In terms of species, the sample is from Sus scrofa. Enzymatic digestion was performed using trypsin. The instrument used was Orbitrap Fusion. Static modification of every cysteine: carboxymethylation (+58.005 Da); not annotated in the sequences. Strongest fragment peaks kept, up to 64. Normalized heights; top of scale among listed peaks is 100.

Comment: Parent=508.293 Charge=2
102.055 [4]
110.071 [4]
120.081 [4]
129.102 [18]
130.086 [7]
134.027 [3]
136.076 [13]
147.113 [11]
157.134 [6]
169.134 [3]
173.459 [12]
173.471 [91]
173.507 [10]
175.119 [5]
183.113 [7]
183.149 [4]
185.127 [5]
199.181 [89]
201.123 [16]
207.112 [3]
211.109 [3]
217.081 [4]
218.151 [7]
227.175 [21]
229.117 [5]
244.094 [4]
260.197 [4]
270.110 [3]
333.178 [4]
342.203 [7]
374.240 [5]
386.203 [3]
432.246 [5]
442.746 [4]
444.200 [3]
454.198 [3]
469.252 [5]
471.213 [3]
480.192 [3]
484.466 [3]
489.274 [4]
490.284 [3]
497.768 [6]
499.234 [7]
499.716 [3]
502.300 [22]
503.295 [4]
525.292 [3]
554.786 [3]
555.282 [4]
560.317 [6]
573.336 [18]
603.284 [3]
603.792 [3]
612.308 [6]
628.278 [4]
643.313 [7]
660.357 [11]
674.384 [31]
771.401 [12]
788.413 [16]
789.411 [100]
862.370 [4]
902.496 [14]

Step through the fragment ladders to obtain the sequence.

A neutral mass of 1014.571 Da follows from the precursor at m/z 508.293 with charge 2+.

The y ions, taken from the C-terminus, build up from water plus a proton (19.018):
y1 147.113: +128.095 = K
y2 260.197: +113.084 = L/I
y3 374.240: +114.043 = N
y ion 502.300: +128.060 = possibly Q, or A + G (order not shown)
y ion 573.336: +71.036 = A
y ion 674.384: +101.048 = T
y ion 789.411: +115.027 = D
y ion 902.496: +113.085 = L/I
The whole peptide (MH+) lies 113.08 above the last y ion, matching L/I

Series: b; read from: N-terminus; start: a proton (1.007):
b2 227.175: +226.168 = maybe L/I + L/I
b3 342.203: +115.028 = D

The steps fix LLDTA[gap 128.060]NLK, where a mass stands for residues that they leave open. Any L could be I.

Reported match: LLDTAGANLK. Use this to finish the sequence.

GA weighs 128.059, for the gap of 128.060.
The whole peptide comes to 1014.571 Da, against 1014.571 measured.

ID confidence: 99%
Labelled peaks: 789.411 [y8], 199.181 [a2], 674.384 [y7], 502.300 [y5], 227.175 [b2], 573.336 [y6], 129.102 [y1-H2O], 201.123 [int(LD-CO)], 902.496 [y9], 771.401 [y8-H2O], 147.113 [y1], 342.203 [b3], 130.086 [y1-NH3], 229.117 [int(LD)], 374.240 [y3], 260.197 [y2], 217.081 [int(DT)], 442.746 [y9-H2O++], 386.203 [y8-H2O++]